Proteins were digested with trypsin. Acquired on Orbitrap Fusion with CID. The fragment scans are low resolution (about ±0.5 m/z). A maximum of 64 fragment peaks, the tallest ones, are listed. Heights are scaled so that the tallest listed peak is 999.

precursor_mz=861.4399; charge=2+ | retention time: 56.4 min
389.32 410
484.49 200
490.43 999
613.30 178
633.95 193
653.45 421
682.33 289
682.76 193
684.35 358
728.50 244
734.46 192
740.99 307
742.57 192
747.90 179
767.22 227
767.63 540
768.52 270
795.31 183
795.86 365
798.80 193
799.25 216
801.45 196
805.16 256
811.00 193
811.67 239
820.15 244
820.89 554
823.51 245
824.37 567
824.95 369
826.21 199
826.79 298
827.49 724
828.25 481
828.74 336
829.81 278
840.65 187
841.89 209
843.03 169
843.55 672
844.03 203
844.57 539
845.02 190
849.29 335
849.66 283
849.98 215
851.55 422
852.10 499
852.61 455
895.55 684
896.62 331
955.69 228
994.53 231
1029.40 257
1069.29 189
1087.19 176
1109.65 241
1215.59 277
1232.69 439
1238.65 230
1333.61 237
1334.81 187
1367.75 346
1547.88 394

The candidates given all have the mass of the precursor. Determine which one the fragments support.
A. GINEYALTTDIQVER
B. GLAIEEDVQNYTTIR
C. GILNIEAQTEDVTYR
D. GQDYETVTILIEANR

Pick B, GLAIEEDVQNYTTIR.

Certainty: very strong, 99%
Labelled peaks:
389.32 y3
484.49 b5
490.43 y4
613.30 b6
653.45 y5
684.35 y11++
728.50 b7
740.99 y12++
767.63 y6
768.52 y6 13C
827.49 b8
852.61 p-H2O++
895.55 y7
896.62 y7 13C
955.69 b9
994.53 y8
1109.65 y9
1215.59 b11-NH3
1232.69 b11
1238.65 y10
1333.61 b12
1367.75 y11
1547.88 b14